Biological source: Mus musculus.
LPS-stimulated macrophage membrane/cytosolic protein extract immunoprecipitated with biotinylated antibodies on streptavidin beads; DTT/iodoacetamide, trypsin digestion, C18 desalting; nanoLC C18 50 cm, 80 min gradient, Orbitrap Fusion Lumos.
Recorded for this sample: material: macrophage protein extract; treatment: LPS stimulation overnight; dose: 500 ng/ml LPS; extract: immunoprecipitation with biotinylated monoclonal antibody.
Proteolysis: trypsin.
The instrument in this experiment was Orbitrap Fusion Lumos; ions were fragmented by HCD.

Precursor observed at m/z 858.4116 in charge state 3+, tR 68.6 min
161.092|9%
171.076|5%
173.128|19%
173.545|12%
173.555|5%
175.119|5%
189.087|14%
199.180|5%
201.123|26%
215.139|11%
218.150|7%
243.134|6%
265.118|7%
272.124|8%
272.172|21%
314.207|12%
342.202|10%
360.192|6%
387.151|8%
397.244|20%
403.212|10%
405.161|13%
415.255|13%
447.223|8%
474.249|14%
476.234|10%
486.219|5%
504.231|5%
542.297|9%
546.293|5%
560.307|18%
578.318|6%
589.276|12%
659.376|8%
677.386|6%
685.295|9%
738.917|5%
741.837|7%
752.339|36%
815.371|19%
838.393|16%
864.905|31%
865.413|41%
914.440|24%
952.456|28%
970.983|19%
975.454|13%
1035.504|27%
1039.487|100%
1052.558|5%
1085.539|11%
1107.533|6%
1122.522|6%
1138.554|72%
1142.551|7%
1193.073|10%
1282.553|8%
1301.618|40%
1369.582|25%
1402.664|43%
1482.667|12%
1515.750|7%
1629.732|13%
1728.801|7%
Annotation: 161.092: a2; 171.076: b2-H2O; 189.087: b2; 201.123: y2-NH3; 218.150: y2; 272.124: b3-H2O; 342.202: int(VEL); 387.151: b4-H2O; 405.161: b4; 476.234: y4; 486.219: b5-H2O; 504.231: b5; 685.295: y11++; 741.837: y12++; 815.371: y13++; 838.393: y7; 864.905: y14++; 865.413: y14++ 13C; 914.440: y15++; 970.983: y16++; 975.454: y8; 1035.504: y17++; 1122.522: y9; 1142.551: y19++; 1193.073: y20++; 1282.553: y10; 1369.582: y11; 1482.667: y12; 1629.732: y13; 1728.801: y14
Proposed sequence: STTDVELVVFLSC[Carbamidomethyl]FHSFQEEAK [99%]
Theoretical neutral mass: 2572.2156 Da | Bonds covered: 16 of 21 | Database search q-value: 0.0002 | Protein: 2'-5'-oligoadenylate synthase-like protein 1 (Oasl1, Q8VI94) | Residues: 78-99 | Protein's organism: Mus musculus | Order not shown by the fragments: S1-T2, S16-Q18, A21-K22